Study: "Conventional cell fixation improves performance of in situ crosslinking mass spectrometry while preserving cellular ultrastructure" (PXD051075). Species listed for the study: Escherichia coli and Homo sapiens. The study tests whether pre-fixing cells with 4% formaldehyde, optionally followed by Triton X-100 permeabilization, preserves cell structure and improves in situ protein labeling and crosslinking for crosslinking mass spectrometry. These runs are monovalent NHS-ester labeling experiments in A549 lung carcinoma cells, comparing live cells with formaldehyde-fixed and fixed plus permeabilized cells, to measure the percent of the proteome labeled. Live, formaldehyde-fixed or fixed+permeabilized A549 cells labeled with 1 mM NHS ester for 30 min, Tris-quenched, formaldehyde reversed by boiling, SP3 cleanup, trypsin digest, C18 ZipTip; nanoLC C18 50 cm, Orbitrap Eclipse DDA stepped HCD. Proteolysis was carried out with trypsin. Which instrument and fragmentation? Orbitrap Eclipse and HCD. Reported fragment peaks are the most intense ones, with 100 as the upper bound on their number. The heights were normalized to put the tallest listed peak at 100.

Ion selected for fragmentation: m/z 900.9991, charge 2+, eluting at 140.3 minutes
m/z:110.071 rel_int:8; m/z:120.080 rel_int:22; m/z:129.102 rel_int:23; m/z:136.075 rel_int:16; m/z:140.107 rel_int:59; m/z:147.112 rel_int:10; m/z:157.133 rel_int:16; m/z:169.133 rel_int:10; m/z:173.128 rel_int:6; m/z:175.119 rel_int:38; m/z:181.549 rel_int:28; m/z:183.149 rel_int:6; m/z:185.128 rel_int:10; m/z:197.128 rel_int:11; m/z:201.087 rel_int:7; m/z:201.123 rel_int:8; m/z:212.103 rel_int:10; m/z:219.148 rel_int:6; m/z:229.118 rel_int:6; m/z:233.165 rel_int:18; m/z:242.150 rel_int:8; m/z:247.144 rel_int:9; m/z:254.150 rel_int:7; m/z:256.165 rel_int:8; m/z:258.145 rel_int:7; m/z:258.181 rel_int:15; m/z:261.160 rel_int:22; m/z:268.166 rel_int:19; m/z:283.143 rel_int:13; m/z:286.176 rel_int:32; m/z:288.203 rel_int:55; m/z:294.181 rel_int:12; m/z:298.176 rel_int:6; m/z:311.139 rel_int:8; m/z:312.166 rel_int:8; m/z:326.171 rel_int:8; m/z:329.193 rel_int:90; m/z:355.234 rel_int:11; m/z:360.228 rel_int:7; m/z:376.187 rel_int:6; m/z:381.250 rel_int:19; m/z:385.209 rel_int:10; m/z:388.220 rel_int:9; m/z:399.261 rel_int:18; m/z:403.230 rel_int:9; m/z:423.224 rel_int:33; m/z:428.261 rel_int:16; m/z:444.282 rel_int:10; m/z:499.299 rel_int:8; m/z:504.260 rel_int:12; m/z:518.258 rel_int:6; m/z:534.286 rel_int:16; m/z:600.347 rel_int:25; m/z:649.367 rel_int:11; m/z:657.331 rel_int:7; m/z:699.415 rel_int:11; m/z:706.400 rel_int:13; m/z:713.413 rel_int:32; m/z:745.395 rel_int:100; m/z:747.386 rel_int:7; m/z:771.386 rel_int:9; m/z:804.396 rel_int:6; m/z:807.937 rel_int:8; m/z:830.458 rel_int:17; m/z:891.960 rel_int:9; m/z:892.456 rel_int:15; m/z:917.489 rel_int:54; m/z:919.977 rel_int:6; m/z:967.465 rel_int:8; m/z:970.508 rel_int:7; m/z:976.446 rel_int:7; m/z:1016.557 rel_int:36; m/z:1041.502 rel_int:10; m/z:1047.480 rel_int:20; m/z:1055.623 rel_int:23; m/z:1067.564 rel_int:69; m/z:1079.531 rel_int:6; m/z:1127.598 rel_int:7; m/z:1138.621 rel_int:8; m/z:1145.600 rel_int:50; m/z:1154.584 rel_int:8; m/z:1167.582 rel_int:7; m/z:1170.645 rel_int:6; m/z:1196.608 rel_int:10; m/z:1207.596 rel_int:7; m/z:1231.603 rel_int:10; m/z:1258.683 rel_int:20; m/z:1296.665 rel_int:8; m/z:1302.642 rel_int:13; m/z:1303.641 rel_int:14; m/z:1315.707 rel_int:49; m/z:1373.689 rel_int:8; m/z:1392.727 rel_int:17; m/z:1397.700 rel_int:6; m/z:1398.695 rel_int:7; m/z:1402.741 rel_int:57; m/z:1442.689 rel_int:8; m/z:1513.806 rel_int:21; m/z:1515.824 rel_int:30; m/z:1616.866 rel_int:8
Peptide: K[Propionyl]TLSGLEVSMVTAVPGR
Probability correct: 0.65
Other contenders: [Propionyl]-KTLSGLEVSMVTAVPGR [0.20]
These differ only in where the modification sits.
From protein: Glutathione reductase, mitochondrial (GSR, P00390)
Protein positions: 300-316
Measured neutral mass: 1799.984 Da
Fragment assignments, taking the likeliest candidate: 175.119 y1; 329.193 y3; 428.261 y4; 499.299 y5; 600.347 y6; 699.415 y7; 830.458 y8; 917.489 y9; 1016.557 y10; 1145.600 y11; 1258.683 y12; 1315.707 y13; 1402.741 y14; 1515.824 y15; 1616.866 y16; 286.176 b2; 399.261 b3; 312.166 y3-NH3; 1127.598 y11-H2O; 268.166 b2-H2O; 381.250 b3-H2O; 157.133 a1; 258.181 a2; 254.150 VPG internal; 258.145 LSG internal